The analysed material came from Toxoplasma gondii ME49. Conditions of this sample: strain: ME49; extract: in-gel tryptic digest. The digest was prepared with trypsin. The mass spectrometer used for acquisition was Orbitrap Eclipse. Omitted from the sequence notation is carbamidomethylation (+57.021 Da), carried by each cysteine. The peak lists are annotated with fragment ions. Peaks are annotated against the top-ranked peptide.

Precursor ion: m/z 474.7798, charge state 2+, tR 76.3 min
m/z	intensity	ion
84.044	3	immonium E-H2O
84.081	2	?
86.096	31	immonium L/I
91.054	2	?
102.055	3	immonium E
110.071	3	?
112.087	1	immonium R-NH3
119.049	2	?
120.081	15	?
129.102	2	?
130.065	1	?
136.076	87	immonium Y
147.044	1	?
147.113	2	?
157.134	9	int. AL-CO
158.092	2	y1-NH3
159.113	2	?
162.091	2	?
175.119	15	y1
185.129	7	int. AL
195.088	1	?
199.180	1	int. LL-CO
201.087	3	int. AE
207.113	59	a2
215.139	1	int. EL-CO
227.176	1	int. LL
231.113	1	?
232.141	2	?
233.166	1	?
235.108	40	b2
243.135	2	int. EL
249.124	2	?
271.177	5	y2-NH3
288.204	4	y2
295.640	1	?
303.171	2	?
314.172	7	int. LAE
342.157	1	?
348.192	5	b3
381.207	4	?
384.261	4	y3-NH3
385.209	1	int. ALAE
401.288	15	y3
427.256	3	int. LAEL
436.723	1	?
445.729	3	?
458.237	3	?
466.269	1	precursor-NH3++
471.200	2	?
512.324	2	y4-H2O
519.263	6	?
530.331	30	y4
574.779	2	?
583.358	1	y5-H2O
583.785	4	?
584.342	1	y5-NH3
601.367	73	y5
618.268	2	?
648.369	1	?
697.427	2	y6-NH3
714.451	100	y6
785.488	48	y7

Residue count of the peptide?
It has 8 residues.

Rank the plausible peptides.
YALAELLR (near certain, 99%)

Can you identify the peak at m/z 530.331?
m/z 530.331 is labelled y4, which refers to the last 4 residues (ELLR), charge 1+.